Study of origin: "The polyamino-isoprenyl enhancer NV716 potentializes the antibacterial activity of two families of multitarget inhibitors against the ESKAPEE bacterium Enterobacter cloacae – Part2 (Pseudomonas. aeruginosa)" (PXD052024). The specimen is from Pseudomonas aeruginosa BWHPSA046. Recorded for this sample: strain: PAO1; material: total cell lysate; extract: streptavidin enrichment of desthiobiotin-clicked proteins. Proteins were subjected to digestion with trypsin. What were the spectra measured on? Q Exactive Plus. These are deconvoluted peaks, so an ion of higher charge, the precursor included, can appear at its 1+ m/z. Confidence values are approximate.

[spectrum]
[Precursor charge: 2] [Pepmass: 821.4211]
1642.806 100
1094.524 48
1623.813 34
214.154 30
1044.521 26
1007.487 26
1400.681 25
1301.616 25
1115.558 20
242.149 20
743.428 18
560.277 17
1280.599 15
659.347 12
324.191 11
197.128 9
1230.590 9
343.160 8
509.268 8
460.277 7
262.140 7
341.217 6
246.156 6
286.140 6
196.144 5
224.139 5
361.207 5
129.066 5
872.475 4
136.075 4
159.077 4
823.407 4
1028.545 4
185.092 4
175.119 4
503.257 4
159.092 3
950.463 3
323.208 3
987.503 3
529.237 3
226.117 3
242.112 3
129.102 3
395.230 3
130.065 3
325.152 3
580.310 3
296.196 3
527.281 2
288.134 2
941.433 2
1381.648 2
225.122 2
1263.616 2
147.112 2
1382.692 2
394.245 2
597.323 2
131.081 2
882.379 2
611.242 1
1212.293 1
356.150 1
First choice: QIVAN(deam)AGDEPSVVVDK
Reliability: very strong
Elemental formula: C70H116N18O27
Theoretical neutral mass: 1640.8257 Da
Precursor error: +1.2 ppm
Intensity explained: 44%
Cleavages seen: 12 of 15
Species: Pseudomonas aeruginosa
Observed mass: 1640.828 Da
Residues whose order the peaks leave open: Q1-I2, P10-V12
Marked peaks: a2 = 214.154; y10 = 1044.521; y14 = 1400.681; y13 = 1301.616; y11 = 1115.558; b2 = 242.149; y7 = 743.428; b3-NH3 = 324.191; y12 = 1230.590; b5-H2O = 509.268; y4 = 460.277; y2 = 262.140; b3 = 341.217; int VAN(deam) = 286.140; b2-H2O = 224.139; y3 = 361.207; int AG = 129.066; y8 = 872.475; int PS = 185.092; b3-H2O = 323.208; y9 = 987.503; y1-H2O = 129.102; b4-NH3 = 395.230; b6-H2O = 580.310; b5 = 527.281; b2-NH3 = 225.122; b13-H2O = 1263.616; y1 = 147.112; y14-H2O = 1382.692; b4-H2O = 394.245; int PSVVVD = 597.323; b9-NH3 = 882.379